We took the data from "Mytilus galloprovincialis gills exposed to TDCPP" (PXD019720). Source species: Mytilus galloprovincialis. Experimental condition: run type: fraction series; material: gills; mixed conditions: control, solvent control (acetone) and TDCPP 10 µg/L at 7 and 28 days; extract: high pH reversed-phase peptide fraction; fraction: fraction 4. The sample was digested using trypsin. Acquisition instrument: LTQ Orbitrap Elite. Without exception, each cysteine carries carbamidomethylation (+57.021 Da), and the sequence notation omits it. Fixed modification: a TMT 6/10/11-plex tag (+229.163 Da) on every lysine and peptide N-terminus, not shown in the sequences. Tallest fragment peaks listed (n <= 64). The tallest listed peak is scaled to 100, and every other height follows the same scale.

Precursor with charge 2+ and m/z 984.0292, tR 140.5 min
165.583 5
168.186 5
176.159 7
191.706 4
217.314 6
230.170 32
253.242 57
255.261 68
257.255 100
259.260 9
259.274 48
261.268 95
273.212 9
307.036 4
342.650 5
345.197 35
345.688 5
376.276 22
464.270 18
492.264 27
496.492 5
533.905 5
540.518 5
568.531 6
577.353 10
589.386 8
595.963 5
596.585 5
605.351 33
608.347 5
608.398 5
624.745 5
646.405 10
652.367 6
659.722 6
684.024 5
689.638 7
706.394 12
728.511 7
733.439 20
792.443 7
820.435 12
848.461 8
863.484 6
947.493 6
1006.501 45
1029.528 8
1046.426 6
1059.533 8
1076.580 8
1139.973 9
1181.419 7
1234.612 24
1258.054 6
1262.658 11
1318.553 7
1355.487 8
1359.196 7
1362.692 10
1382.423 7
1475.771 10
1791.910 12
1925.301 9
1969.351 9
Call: DFLTNADIDSGNVK
Probability correct: 0.99
Precursor error: +1.3 ppm
Matched intensity: 37%
Bonds covered: 12 of 13
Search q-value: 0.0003
From protein: Collagen, type VI, alpha (MGAL_10B022863, A0A8B6H779)
Measured neutral mass: 1966.044 Da
Residues whose order the peaks leave open: N12-V13
Labelled peaks:
ion	m/z
intact tag	230.170
b1	345.197
y1	376.276
a2	464.270
b2	492.264
a3	577.353
y3	589.386
b3	605.351
y4	646.405
b4	706.394
y5	733.439
a5	792.443
b5	820.435
y6	848.461
b7	1006.501
y8-NH3	1059.533
y8	1076.580
b9	1234.612
y11	1362.692
y12	1475.771